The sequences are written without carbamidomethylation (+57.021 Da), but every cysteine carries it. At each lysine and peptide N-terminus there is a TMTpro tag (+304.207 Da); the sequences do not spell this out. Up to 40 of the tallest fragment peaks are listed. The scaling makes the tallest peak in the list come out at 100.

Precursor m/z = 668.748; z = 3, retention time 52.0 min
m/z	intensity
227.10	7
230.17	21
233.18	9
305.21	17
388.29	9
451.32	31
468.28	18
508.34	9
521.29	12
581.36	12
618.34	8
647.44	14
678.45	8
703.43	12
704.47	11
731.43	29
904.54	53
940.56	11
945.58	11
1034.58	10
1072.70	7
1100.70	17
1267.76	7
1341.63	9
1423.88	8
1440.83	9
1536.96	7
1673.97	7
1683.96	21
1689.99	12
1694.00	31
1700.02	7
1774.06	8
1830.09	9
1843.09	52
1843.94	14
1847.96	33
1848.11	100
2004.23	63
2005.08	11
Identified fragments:
451.32: y(1)
678.45: y(3)
904.54: y(5)
1423.88: y(7)
1536.96: y(8)
468.28: b(1)
581.36: b(2)
1100.70: b(4)
1440.83: b(7)
703.43: y(7)-H2O^2
1072.70: a(4)
2004.23: precursor
305.21: cleaved tag
Assignment: YISKPENLK
Est. probability: 99%
Modifications: only the fixed ones
Monoisotopic mass: 2003.2237 Da
Share of listed intensity explained: 35%
Backbone bonds with an ion: 6 of 8
Order not fixed by the main ion series: S3-K4, P5-E6

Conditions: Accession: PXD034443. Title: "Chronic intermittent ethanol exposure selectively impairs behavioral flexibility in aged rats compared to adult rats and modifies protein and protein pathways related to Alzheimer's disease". Species sampled: Rattus norvegicus. Recorded for this sample: material: hippocampus; time: young adult (8 weeks old at start); tmt mix: ethanol gavage and water gavage rats; fraction: 15. Digestion was done with trypsin. The instrument used was Q Exactive HF.